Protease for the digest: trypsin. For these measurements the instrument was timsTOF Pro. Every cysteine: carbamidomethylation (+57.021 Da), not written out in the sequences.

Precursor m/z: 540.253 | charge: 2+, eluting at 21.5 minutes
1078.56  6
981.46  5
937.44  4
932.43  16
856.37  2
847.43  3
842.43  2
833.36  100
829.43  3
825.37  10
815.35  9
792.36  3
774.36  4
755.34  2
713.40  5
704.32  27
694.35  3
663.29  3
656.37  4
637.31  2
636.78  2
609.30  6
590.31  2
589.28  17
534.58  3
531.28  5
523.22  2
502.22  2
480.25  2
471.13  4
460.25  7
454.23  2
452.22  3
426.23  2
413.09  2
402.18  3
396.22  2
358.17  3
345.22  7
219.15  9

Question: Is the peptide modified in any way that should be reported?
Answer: None.

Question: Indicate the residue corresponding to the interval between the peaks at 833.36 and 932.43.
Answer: The match is valine (V): gap 99.07, residue mass 99.07.

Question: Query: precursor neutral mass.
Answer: From (m/z − 1.00728) × 2 we get 1078.491 Da.

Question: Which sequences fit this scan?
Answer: FVEDEDAVR (prob. 0.99)

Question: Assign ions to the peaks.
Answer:
y3	345.22
y4	460.25
y5	589.28
y6	704.32
y7	833.36
y8	932.43
y7-H2O	815.35
b3-H2O	358.17
a2	219.15

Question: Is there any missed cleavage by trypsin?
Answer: No missed cleavages.

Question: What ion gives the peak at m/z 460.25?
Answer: m/z 460.25 represents y4, namely the last 4 residues (DAVR), charge 1+.

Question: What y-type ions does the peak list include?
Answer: y3, y4, y5, y6, y7 and y8.